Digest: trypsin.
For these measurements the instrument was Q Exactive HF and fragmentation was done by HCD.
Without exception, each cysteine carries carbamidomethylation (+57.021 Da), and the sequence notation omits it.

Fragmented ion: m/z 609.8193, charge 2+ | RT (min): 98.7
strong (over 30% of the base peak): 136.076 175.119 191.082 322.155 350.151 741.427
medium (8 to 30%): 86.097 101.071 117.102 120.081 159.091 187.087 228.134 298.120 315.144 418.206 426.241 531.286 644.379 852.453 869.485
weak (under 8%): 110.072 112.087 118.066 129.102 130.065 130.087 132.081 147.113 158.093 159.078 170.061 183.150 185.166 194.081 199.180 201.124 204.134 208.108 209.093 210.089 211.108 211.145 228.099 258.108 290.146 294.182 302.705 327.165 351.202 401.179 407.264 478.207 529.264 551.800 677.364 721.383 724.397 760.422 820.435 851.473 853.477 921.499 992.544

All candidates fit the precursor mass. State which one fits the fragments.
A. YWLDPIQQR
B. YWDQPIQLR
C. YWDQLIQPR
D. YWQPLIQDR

YWQPLIQDR, option D.

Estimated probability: 99%
Peaks accounted for: 175.119 [y1] | 290.146 [y2] | 418.206 [y3] | 531.286 [y4] | 644.379 [y5] | 741.427 [y6] | 869.485 [y7] | 350.151 [b2] | 478.207 [b3] | 158.093 [y1-NH3] | 401.179 [y3-NH3] | 724.397 [y6-NH3] | 851.473 [y7-H2O] | 852.453 [y7-NH3] | 426.241 [y7-H2O^2] | 322.155 [a2] | 183.150 [int PL-CO] | 211.145 [int PL] | 315.144 [int WQ] | 86.097 [immonium L/I] | 101.071 [immonium Q] | 112.087 [immonium R-NH3] | 136.076 [immonium Y] | 159.091 [immonium W]